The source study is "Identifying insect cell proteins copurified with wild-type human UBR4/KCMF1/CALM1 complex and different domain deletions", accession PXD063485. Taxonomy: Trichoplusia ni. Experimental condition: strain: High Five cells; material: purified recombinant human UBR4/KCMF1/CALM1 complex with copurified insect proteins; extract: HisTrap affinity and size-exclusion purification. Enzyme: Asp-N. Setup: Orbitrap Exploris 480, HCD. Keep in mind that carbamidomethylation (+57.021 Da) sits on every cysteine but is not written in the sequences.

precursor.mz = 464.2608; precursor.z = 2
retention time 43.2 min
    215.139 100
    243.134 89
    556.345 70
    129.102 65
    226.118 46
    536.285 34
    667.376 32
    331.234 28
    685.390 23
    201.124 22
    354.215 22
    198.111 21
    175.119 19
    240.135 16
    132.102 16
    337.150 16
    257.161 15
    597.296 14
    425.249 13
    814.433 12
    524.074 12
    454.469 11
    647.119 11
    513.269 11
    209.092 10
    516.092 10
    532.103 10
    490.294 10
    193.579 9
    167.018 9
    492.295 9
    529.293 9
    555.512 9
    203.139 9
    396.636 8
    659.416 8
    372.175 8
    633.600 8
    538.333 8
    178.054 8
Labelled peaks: 132.102 y1; 203.139 y2; 331.234 y3; 556.345 y5; 685.390 y6; 814.433 y7; 243.134 b2; 372.175 b3; 597.296 b5; 667.376 y6-H2O; 215.139 a2; 226.118 int PQ; 257.161 int QK; 354.215 int PQK; 425.249 int PQKA
Peptide call: LEEPQKAL, 99%
Chemical formula: C41H70N10O14
Calculated monoisotopic mass: 926.5073 Da
Mass error: -0.3 ppm
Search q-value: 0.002
Observed mass: 926.507 Da
Cleavage: one end was not made by the enzyme
Residues the ladder does not order: P4-Q5